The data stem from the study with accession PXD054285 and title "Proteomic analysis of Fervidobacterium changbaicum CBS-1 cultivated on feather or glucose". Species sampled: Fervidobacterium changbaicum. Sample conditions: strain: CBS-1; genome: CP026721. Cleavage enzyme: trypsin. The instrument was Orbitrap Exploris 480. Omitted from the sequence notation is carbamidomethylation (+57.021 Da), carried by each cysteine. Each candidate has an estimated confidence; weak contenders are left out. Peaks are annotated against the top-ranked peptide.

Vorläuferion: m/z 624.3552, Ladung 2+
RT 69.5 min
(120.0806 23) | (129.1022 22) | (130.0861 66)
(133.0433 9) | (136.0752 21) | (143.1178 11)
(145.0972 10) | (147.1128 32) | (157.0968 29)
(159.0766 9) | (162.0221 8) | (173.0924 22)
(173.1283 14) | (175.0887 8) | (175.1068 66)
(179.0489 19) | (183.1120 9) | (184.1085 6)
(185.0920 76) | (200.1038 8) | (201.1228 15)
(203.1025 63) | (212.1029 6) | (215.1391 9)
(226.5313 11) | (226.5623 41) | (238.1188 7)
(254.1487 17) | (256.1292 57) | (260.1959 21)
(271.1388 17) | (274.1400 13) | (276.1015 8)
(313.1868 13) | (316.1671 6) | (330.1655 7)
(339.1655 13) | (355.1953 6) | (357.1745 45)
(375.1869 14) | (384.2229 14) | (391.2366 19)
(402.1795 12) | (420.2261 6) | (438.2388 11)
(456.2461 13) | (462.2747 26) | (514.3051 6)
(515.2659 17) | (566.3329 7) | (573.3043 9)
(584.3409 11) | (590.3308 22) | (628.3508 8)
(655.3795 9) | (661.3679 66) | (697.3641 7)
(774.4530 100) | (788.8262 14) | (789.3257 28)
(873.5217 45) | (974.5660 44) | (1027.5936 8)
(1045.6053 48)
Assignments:
129.1022  y1-H2O
130.0861  y1-NH3
145.0972  internal TA-CO
147.1128  y1
173.0924  internal TA
173.1283  internal TV-CO
175.1068  a2
183.1120  internal TV-H2O
185.0920  b2-H2O
200.1038  internal AQ
201.1228  internal TV
203.1025  b2
256.1292  b3-H2O
260.1959  y2
271.1388  internal AQA
274.1400  b3
313.1868  internal LAQ
316.1671  internal AMI
357.1745  b4-H2O
375.1869  b4
384.2229  internal LAQA
391.2366  y3
402.1795  internal AQAM
456.2461  b5-H2O
462.2747  y4
514.3051  y10-H2O^2
573.3043  y5-NH3
590.3308  y5
661.3679  y6
774.4530  y7
873.5217  y8
974.5660  y9
1027.5936  y10-H2O
1045.6053  y10
Rank 1: TTATVLAQAMIK, probability 99%
Precursor mass error: +0.3 ppm | Bond coverage: 10 of 11 | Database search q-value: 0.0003 | Protein match: Chaperonin GroEL (groL, A0ABX5QTC8) | Protein's organism: Fervidobacterium changbaicum